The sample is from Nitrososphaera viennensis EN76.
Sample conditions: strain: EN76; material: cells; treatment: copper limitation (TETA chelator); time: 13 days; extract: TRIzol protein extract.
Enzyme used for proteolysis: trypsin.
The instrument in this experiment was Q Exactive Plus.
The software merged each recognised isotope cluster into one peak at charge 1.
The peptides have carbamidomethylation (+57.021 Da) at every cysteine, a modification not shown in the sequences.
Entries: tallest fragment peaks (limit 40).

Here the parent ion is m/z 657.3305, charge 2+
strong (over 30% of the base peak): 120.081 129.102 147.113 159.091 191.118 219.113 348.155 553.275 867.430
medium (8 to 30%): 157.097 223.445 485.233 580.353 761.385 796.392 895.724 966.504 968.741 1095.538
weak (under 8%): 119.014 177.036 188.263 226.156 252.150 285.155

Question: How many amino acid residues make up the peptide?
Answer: The peptide is 11 residues long.

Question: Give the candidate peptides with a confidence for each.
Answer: AFEVAKDYGWK 99%

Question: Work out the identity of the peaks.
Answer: 120.081 imm. F | 129.102 y1-H2O | 147.113 y1 | 159.091 imm. W | 191.118 a2 | 219.113 b2 | 348.155 b3 | 553.275 y4 | 761.385 b7 | 796.392 y6 | 867.430 y7 | 966.504 y8 | 1095.538 y9

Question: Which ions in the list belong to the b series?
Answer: b2, b3 and b7.

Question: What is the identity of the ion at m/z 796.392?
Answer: Identity of m/z 796.392: y6 - the last 6 residues (KDYGWK), charge 1+.

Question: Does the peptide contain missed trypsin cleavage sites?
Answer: The peptide has 1, after K6.

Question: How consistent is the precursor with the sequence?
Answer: From the calculated m/z, 657.3299, an error of +1.0 ppm follows.